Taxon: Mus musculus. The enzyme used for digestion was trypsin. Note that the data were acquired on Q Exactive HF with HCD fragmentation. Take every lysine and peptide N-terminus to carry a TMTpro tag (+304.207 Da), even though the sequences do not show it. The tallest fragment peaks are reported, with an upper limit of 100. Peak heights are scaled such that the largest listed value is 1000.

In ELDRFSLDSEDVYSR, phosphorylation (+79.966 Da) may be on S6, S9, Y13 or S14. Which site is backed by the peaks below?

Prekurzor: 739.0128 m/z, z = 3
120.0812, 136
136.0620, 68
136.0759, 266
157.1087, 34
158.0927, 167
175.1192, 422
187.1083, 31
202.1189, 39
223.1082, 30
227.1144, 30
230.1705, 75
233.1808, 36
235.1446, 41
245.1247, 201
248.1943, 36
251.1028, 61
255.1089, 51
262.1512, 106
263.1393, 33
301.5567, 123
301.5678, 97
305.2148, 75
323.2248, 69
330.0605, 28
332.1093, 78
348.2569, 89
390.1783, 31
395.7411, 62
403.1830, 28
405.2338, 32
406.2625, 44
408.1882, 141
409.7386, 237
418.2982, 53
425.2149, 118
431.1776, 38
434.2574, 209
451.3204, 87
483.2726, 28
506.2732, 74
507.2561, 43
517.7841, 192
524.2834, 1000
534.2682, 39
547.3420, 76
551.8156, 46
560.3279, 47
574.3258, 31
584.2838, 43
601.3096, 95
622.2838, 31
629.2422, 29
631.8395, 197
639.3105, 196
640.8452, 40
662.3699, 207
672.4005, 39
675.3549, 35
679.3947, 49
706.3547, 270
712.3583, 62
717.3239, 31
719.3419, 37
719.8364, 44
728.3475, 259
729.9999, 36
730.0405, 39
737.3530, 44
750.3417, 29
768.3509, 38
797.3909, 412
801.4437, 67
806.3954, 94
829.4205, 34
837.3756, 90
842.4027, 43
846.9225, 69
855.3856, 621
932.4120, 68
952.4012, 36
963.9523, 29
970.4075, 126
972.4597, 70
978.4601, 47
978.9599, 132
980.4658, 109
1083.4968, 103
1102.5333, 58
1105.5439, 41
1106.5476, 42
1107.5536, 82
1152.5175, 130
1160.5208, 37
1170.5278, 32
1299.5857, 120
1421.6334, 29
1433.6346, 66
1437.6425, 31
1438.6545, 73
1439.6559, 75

With the modification on S6 there is a fit to y7+ at 855.3856, y8+ at 970.4075 and y9+ at 1083.4968; with it on S9 there is not. A modification at S6 accounts for y4+ at 524.2834, y5+ at 639.3105 and y7+ at 855.3856, whereas one at Y13 does not. Agreement with y4+ at 524.2834, y5+ at 639.3105 and y7+ at 855.3856 is found for S6 but not for S14. The residue carrying it is S6: ELDRFS(ph)LDSEDVYSR.

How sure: 99%
Annotated peaks:
- 120.0812: imm(F)
- 136.0759: imm(Y)
- 157.1087: y1-H2O+
- 158.0927: y1-NH3+
- 175.1192: y1+
- 223.1082: internal YS-CO
- 235.1446: internal VY-CO
- 245.1247: y2-NH3+
- 251.1028: internal YS
- 262.1512: y2+
- 263.1393: internal VY
- 305.2148: intact tag
- 332.1093: internal DSE
- 406.2625: a1+
- 408.1882: y3-NH3+
- 409.7386: b4++
- 425.2149: y3+
- 431.1776: internal SEDV
- 434.2574: b1+
- 483.2726: b5++
- 506.2732: y4-H2O+
- 507.2561: y4-NH3+
- 517.7841: b6-H3PO4++
- 524.2834: y4+
- 547.3420: b2+
- 574.3258: b7-H3PO4++
- 622.2838: y5-NH3+
- 631.8395: b8-H3PO4++
- 639.3105: y5+
- 662.3699: b3+
- 675.3549: b9-H3PO4++
- 706.3547: prec-H3PO4+++
- 728.3475: y12-H3PO4++
- 750.3417: y6-H2O+
- 768.3509: y6+
- 797.3909: b11-H3PO4++
- 801.4437: b4-NH3+
- 837.3756: y7-H2O+
- 842.4027: y14-H3PO4++
- 846.9225: b12-H3PO4++
- 855.3856: y7+
- 952.4012: y8-H2O+
- 970.4075: y8+
- 1083.4968: y9+
- 1152.5175: y10-H3PO4+
- 1299.5857: y11-H3PO4+